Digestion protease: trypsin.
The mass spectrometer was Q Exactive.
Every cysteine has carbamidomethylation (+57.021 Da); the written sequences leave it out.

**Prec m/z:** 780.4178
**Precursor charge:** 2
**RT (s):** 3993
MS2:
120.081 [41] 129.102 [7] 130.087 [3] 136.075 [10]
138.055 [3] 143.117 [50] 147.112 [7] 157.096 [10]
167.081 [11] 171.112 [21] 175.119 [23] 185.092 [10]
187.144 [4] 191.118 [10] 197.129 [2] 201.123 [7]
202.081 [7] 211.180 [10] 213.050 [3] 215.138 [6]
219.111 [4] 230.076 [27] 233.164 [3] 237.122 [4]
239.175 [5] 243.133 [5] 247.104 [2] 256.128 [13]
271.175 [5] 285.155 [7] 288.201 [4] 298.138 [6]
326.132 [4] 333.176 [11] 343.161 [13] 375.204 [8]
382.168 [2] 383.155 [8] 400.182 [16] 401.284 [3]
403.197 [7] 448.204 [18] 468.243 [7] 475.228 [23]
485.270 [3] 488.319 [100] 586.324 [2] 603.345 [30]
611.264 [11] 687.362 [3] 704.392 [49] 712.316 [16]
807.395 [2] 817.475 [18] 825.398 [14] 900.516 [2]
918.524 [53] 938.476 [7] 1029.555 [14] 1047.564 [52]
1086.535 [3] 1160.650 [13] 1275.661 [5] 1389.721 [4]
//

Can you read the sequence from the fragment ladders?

At charge 2+, a precursor m/z of 780.4178 gives a neutral mass of 1558.821 Da.

y series, C-terminal end first, starting from the mass of water plus a proton (19.018):
y1 175.119: +156.101 = R
y2 288.201: +113.082 = L/I
y3 401.284: +113.083 = L/I
y4 488.319: +87.035 = S
y5 603.345: +115.026 = maybe D
y6 704.392: +101.047 = T
y7 817.475: +113.083 = L/I
y8 918.524: +101.049 = T
y9 1047.564: +129.040 = E
y10 1160.650: +113.086 = L/I
y12 1389.721: +229.071 = a mass that would fit D + N
The whole peptide (MH+) lies 170.11 above the last y ion, matching a mass that would fit A + V, or G + L/I

b series, read from the N-terminus, beginning at a proton (1.007):
b2 171.112: +170.105 = a mass that would fit A + V, or G + L/I
b3 285.155: +114.043 = N
b4 400.182: +115.027 = D

Combined: <170.105>NDLETLT<115.026>SLLR. These steps give only the mass of each gap. L is written for L/I.

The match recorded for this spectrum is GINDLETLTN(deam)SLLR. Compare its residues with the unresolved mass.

GI accounts for the 170.105 gap (calc. 170.106).
N(deam) accounts for the 115.026 gap (calc. 115.027).
The whole peptide comes to 1558.820 Da, against 1558.821 measured.

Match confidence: almost certain, 99%
Interpreted peaks: 143.117 a2 | 171.112 b2 | 175.119 y1 | 187.144 internal TL-CO | 197.129 internal TL-H2O | 201.123 internal SL | 202.081 internal ND-CO | 215.138 internal TL | 230.076 internal ND | 243.133 internal LE | 271.175 y2-NH3 | 285.155 b3 | 288.201 y2 | 343.161 internal IND | 382.168 b4-H2O | 383.155 b4-NH3 | 400.182 b4 | 401.284 y3 | 488.319 y4 | 586.324 y5-NH3 | 603.345 y5 | 687.362 y6-NH3 | 704.392 y6 | 817.475 y7 | 900.516 y8-H2O | 918.524 y8 | 1029.555 y9-H2O | 1047.564 y9 | 1160.650 y10 | 1389.721 y12